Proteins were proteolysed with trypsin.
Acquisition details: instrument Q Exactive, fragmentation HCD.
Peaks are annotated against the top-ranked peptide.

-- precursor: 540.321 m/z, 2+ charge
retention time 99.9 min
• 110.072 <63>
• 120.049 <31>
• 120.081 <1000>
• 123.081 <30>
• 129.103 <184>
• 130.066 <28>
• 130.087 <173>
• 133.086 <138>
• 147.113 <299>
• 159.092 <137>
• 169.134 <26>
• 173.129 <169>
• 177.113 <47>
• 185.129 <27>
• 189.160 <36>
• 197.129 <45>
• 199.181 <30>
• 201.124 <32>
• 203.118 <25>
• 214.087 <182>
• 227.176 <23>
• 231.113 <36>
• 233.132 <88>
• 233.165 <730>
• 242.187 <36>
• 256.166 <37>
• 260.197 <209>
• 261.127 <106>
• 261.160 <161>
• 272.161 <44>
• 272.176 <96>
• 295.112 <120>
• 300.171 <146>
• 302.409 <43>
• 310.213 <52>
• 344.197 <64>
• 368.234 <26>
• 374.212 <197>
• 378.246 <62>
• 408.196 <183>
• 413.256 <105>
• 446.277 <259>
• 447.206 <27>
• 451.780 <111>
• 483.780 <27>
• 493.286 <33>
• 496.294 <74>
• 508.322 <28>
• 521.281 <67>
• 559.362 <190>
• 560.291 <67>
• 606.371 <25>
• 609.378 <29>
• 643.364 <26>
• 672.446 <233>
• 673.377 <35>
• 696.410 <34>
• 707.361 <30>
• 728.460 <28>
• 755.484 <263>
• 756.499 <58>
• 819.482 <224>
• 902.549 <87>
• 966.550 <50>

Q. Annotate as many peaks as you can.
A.
m/z 147.113: y1 +K
m/z 260.197: y2 +L
m/z 446.277: y3 +W
m/z 559.362: y4 +L
m/z 672.446: y5 +I
m/z 819.482: y6 +M[Oxidation]
m/z 966.550: y7 +F
m/z 483.780: y7^2
m/z 261.160: b2 +LF
m/z 408.196: b3 +M[Oxidation]
m/z 521.281: b4 +I
m/z 129.103: y1-18
m/z 130.087: y1-17
m/z 242.187: y2-18
m/z 755.484: y6-64
m/z 902.549: y7-64
m/z 451.780: y7-64^2
m/z 344.197: b3-64
m/z 233.165: a2
m/z 493.286: a4
m/z 508.322: p-64^2
m/z 199.181: internal-IL-28
m/z 227.176: internal-IL
m/z 233.132: internal-M[Oxidation]I-28
m/z 261.127: internal-M[Oxidation]I
m/z 272.176: internal-LW-28
m/z 295.112: internal-FM[Oxidation]
m/z 300.171: internal-LW
m/z 374.212: internal-M[Oxidation]IL
m/z 413.256: internal-ILW
m/z 560.291: internal-M[Oxidation]ILW
m/z 120.081: immonium F
m/z 159.092: immonium W

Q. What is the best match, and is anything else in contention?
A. LFM[Oxidation]ILWLK
How sure: very strong

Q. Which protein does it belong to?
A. Chloride intracellular channel protein 4 (CLIC4, Q9Y696), residues 41 to 48; it is shared, with other genes numbering 3.

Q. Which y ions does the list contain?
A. y1, y2, y3, y4, y5, y6 and y7.

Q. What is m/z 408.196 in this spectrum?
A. At m/z 408.196: b3, corresponding to the first 3 residues (LFM), charge 1+.